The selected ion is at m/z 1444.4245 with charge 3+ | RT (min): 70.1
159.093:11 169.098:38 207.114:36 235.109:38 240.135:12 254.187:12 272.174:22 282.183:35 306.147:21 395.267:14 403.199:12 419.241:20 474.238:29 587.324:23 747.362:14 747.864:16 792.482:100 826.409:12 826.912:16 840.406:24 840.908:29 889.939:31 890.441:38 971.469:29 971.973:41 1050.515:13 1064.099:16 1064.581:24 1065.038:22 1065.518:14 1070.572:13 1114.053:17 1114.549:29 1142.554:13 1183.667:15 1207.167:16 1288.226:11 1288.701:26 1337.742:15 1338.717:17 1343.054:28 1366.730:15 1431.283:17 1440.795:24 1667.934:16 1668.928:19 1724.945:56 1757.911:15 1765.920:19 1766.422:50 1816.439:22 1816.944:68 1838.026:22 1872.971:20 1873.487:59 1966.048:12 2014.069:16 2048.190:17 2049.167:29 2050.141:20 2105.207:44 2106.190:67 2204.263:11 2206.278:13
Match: no reliable match
Observed mass: 4330.252 Da

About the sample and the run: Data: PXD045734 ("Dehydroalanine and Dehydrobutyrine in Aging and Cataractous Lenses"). Biological source: Homo sapiens. The sample: material: lens fiber cells; extract: urea-insoluble fraction. For digestion, trypsin was used. Instrument: Q Exactive (fragmentation by HCD).